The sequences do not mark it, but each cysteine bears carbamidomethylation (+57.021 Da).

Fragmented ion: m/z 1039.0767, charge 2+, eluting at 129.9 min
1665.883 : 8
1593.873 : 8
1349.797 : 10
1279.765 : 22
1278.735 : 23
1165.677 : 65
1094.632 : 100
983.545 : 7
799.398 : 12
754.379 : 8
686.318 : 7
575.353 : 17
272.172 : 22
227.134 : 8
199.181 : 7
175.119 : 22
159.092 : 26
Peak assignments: 175.119 [y(1) +R], 272.172 [y(2) +P], 1094.632 [y(11)], 1165.677 [y(12) +A], 1278.735 [y(13) +L], 1349.797 [y(14) +A], 1593.873 [y(16) +DE], 799.398 [b(7)], 199.181 [a(2)], 159.092 [immonium W]
Best match: ILWADEALAGPAQVLSGLPR [fairly confident]
Mods: none
Precursor mass error: +1.0 ppm
Backbone bonds with an ion: 7 of 19
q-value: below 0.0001
Source protein: Ribosomal RNA small subunit methyltransferase E (Pden_0624, A1AZP2)
Measured neutral mass: 2076.139 Da
Residues the ladder does not order: I1-A4, D5-E6, G10-L18

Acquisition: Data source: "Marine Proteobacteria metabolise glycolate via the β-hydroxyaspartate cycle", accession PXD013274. Sample origin: Paracoccus denitrificans PD1222. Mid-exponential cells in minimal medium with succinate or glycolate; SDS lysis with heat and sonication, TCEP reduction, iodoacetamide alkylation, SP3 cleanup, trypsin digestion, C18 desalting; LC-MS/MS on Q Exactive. Experimental condition: strain: PD1222; material: cells; time: mid-exponential phase; extract: SDS lysate, tryptic peptides (SP3). Proteins were subjected to digestion with trypsin. The instrument used was Q Exactive.